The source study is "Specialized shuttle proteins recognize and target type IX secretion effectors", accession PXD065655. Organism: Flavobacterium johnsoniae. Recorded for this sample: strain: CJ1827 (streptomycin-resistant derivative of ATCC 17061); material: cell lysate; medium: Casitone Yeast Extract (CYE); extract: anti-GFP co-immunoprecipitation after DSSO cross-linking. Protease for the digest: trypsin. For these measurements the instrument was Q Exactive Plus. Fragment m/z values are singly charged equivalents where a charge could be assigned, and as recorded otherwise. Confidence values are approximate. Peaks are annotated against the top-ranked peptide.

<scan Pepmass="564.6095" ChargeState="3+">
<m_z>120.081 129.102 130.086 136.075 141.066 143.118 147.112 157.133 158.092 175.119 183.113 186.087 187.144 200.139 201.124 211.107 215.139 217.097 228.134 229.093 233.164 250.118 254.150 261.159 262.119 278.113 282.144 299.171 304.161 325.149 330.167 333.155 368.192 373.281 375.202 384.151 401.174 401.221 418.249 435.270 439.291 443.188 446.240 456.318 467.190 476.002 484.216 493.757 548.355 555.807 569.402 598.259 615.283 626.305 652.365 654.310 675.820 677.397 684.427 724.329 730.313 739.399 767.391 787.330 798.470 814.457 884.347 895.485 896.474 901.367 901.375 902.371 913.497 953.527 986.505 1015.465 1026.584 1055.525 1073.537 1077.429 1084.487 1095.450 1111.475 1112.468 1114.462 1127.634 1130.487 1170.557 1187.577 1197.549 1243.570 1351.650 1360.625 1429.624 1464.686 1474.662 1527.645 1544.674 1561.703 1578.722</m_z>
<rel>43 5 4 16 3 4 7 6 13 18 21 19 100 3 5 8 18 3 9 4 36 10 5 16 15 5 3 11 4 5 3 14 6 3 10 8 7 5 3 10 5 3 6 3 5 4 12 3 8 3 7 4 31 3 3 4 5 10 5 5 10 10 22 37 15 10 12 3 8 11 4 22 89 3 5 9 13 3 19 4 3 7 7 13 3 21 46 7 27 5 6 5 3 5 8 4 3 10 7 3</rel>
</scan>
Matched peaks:
175.119	y1
435.270	y3
548.355	y4
677.397	y5
814.457	y6
986.505	y8
493.757	y8++
1073.537	y9
1187.577	y10
675.820	y11++
1464.686	y12
1578.722	y13
228.134	b2
158.092	y1-NH3
418.249	y3-NH3
1055.525	y9-H2O
1170.557	y10-NH3
724.329	y12-NH3++
1561.703	y13-NH3
211.107	b2-NH3
325.149	b3-NH3
200.139	a2
120.081	immonium F
136.075	immonium Y
What it could be:
* LNNYNSGS(fo)HEIFLR, 0.90
Mass error: +0.2 ppm; Matched intensity: 22%; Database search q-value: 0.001; Measured neutral mass: 1690.807 Da